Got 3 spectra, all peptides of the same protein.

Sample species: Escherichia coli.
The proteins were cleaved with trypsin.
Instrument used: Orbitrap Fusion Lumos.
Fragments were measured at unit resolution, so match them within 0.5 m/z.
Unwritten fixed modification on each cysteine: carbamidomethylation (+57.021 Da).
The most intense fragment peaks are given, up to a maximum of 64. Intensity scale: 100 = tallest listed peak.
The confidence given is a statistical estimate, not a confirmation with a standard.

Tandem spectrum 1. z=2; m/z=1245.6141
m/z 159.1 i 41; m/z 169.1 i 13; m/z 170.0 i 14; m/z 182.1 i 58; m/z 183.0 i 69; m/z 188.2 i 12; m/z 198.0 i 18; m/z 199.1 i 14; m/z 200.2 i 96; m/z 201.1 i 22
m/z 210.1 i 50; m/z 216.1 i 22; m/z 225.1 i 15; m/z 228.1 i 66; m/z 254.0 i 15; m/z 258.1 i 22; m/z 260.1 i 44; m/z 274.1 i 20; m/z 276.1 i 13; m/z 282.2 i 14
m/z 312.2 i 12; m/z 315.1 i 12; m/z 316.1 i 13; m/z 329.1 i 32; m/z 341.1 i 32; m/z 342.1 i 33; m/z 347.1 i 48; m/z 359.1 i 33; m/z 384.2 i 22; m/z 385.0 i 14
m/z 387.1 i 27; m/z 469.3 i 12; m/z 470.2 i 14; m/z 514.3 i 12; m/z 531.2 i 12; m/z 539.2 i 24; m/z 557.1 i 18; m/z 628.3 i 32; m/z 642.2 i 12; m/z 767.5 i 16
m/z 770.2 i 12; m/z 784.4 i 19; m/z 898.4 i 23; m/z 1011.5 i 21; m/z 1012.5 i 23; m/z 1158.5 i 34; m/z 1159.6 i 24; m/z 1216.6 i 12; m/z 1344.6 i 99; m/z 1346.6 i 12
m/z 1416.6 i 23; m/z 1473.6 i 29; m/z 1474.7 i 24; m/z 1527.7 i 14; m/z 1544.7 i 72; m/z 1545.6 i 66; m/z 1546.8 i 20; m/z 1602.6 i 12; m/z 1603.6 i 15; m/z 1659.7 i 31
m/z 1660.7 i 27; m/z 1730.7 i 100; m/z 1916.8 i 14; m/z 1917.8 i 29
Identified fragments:
276.1	y2
347.1	y3
531.2	y5
628.3	y6
784.4	y7
898.4	y8
1011.5	y9
1158.5	y10
1344.6	y11
1473.6	y12
1544.7	y13
1659.7	y14
1730.7	y15
1916.8	y16
228.1	b2
359.1	b3
258.1	y2-H2O
514.3	y5-NH3
767.5	y7-NH3
1527.7	y13-NH3
210.1	b2-H2O
341.1	b3-H2O
342.1	b3-NH3
469.3	b4-H2O
470.2	b4-NH3
557.1	b5-NH3
200.2	a2
159.1	imm W
1159.6	y10 M+1
1474.7	y12 M+1
1545.6	y13 M+1
1660.7	y14 M+1
Top candidate: QVMQSWADAEWFLNRPALAEK, probability 0.99

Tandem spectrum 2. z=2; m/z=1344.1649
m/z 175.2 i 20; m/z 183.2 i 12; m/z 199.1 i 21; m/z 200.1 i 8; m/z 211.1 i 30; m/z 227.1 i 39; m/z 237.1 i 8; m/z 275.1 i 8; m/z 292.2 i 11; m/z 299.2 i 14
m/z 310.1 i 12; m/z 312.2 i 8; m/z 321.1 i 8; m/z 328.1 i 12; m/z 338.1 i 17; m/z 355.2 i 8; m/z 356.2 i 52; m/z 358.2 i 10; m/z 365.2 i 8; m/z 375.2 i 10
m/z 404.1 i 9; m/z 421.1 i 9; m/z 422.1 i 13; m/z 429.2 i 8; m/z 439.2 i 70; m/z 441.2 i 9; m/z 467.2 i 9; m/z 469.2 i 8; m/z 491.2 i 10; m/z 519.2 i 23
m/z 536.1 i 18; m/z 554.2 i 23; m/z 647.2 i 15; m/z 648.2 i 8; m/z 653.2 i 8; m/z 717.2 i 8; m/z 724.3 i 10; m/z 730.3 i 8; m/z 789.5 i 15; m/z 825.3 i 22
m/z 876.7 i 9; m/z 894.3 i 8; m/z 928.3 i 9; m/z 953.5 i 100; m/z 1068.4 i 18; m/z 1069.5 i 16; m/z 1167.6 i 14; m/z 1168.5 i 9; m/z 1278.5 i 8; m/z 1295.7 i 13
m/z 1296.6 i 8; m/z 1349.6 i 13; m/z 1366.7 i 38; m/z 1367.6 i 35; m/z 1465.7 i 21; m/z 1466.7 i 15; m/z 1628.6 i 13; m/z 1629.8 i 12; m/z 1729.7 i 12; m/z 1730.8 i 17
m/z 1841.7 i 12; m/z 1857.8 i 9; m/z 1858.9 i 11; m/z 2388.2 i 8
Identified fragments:
175.2	y1
338.1	y2
439.2	y3
554.2	y4
653.2	y5
724.3	y6
825.3	y7
953.5	y8
1068.4	y9
1167.6	y10
1295.7	y11
1366.7	y12
1465.7	y13
1729.7	y15
1857.8	y16
211.1	b2
312.2	b3
321.1	y2-NH3
421.1	y3-H2O
422.1	y3-NH3
536.1	y4-H2O
1349.6	y12-NH3
183.2	a2
1278.5	y11-NH3 or y22-H2O++
1069.5	y9 M+1
1168.5	y10 M+1
1296.6	y11 M+1
1367.6	y12 M+1
1466.7	y13 M+1
1858.9	y16 M+1
Top candidate: LPTPEEYQTYVAQVDKTAVDTYR, probability 0.99

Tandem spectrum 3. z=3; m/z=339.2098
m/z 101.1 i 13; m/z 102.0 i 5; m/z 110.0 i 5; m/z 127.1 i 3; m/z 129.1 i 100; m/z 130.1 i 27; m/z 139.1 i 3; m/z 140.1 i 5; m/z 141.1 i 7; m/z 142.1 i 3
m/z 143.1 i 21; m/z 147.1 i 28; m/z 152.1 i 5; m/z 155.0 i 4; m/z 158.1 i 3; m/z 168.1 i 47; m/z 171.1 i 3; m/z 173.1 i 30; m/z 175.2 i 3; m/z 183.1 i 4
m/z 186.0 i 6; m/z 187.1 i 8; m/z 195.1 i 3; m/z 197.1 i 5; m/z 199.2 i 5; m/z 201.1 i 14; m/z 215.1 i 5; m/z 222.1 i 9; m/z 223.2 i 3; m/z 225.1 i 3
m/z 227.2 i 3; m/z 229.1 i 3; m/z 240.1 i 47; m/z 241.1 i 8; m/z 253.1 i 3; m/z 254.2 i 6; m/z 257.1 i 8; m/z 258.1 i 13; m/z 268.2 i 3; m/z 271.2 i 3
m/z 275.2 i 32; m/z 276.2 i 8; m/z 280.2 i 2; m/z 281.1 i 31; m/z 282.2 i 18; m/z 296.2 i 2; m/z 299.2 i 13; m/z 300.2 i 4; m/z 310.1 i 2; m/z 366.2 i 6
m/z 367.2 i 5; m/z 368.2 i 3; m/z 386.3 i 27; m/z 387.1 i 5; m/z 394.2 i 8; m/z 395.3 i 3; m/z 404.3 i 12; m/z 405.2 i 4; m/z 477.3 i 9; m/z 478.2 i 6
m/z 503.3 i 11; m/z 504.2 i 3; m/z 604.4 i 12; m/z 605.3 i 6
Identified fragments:
147.1	y1
275.2	y2
404.3	y3
503.3	y4
604.4	y5
240.1	y6+++
186.0	b2
299.2	b3
129.1	y1-H2O
386.3	y3-H2O
168.1	b2-H2O
281.1	b3-H2O
394.2	b4-H2O
101.1	a1
158.1	a2
271.2	a3
387.1	y3-H2O M+1
405.2	y3 M+1
504.2	y4 M+1
605.3	y5 M+1
Top candidate: QGLLTVEKK, probability 0.99

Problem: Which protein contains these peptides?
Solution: Aconitate hydratase B (acnB, P36683).

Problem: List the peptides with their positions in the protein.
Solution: QVMQSWADAEWFLNRPALAEK (145-165), QGLLTVEKK (560-568), LPTPEEYQTYVAQVDKTAVDTYR (820-842).

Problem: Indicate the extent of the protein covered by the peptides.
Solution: Sequence coverage: 53/865 residues, 6%.